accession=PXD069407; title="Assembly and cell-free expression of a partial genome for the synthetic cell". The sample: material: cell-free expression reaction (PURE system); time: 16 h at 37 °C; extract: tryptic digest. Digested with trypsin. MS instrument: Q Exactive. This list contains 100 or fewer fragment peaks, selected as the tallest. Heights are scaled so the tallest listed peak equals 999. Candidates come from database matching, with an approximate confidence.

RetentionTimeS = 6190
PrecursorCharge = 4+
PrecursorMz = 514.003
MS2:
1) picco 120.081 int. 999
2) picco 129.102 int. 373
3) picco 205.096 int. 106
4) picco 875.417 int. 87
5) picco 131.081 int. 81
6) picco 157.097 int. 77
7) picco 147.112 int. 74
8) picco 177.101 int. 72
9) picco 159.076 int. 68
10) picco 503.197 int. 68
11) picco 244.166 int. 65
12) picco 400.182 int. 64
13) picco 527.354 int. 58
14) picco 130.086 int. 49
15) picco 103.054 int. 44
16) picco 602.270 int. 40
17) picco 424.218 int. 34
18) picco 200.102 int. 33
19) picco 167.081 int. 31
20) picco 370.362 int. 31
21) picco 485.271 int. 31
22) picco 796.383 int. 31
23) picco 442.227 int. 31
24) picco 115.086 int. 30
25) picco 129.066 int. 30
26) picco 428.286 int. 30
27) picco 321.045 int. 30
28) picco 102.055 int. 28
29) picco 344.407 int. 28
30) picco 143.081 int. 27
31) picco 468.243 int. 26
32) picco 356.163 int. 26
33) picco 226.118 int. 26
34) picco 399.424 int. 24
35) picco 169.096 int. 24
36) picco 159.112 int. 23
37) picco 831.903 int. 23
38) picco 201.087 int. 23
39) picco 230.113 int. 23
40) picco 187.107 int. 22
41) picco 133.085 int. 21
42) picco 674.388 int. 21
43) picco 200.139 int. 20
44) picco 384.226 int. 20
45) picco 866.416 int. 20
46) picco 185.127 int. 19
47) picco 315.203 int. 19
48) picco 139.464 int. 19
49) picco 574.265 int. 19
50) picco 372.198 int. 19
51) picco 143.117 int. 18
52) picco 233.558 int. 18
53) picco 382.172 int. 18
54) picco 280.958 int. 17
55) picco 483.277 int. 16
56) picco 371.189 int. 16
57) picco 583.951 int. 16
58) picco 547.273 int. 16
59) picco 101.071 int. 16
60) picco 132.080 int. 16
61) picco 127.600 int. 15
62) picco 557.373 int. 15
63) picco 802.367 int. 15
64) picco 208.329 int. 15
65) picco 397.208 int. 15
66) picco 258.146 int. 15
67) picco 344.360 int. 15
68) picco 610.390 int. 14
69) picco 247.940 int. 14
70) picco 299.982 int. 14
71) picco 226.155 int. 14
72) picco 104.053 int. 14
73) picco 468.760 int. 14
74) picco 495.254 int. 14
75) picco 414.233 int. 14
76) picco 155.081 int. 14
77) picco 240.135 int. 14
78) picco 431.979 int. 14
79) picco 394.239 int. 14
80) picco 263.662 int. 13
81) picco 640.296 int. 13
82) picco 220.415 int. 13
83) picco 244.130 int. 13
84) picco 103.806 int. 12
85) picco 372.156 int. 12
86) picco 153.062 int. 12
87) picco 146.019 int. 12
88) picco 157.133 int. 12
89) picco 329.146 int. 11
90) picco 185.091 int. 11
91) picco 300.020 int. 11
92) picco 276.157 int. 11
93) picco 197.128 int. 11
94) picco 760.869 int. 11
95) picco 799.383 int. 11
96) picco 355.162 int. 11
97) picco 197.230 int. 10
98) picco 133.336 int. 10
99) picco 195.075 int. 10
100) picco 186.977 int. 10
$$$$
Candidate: FGVSAAAAVAVAAGPVEAAEEK and a calcium ion in place of two protons (+37.947 Da), position not fixed by the fragments
ID confidence: 40%
Close rivals: none close
Neutral mass: 2051.983 Da
Assigned peaks: Imm-F at 120.08 | y_1-18 at 129.10 | b_2 at 205.10 | y_19^2 at 875.42 | y_1 at 147.11 | a_2 at 177.10 | y_1-17 at 130.09 | int. AAG at 200.10 | y_17^2 at 796.38 | Imm-E at 102.06 | int. AGP at 226.12 | y_18^2 at 831.90 | int. SAA at 230.11 | y_19-18^2 at 866.42 | y_5 at 547.27 | y_2-18 at 258.15 | y_13^2 at 640.30 | int. GVS at 244.13 | y_2 at 276.16 | y_16^2 at 760.87